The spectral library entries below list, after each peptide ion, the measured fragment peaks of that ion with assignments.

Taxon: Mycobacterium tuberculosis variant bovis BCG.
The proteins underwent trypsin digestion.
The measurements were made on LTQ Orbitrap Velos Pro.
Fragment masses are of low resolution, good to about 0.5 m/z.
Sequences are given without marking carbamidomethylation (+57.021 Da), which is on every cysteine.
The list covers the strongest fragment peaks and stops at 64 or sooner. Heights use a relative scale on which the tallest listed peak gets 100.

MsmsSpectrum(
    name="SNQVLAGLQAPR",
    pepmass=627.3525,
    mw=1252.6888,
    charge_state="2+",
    peaks={272.1: (25, "y2"), 330.2: (12, "b3"), 343.2: (34, "y3"), 367.2: 2, 384.2: 3, 395.2: 3, 401.3: (3, "a4"), 411.1: (3, "b4-H2O"), 412.2: (3, "b4-NH3"), 429.2: (25, "b4"), 471.3: (44, "y4"), 472.3: (3, "y4 isotope"), 507.3: 3, 508.2: 4, 514.4: 3, 518.0: 9, 524.3: (6, "b5-H2O"), 525.3: (10, "b5-NH3"), 526.8: (12, "y10^2+"), 542.3: (30, "b5"), 543.3: (3, "b5 isotope"), 553.9: 3, 578.2: 4, 579.3: 5, 584.3: (17, "y5"), 585.4: 4, 595.3: (9, "b6-H2O"), 596.3: (16, "b6-NH3"), 597.2: (2, "b6-NH3 isotope"), 600.8: 2, 609.5: 4, 610.5: 5, 611.9: 4, 613.3: (45, "b6"), 614.3: (5, "b6 isotope"), 618.2: (10, "parent-H2O^2+"), 618.9: 7, 641.4: (100, "y6"), 642.3: (15, "y6 isotope"), 652.3: (3, "b7-H2O"), 653.4: (4, "b7-NH3"), 670.4: (10, "b7"), 712.4: (72, "y7"), 713.4: (13, "y7 isotope"), 748.4: 2, 765.5: (3, "b8-H2O"), 766.4: (7, "b8-NH3"), 783.4: (26, "b8"), 784.4: (6, "b8 isotope"), 808.6: 2, 825.5: (72, "y8"), 826.5: (15, "y8 isotope"), 854.5: 2, 893.5: (2, "b9-H2O"), 894.4: (6, "b9-NH3"), 911.4: (27, "b9"), 912.4: (7, "b9 isotope"), 924.5: (21, "y9"), 925.6: (6, "y9 isotope"), 964.6: (2, "b10-H2O"), 965.6: (6, "b10-NH3"), 982.5: (40, "b10"), 983.6: (10, "b10 isotope"), 1052.6: (2, "y10")}
)
Reliability: 0.99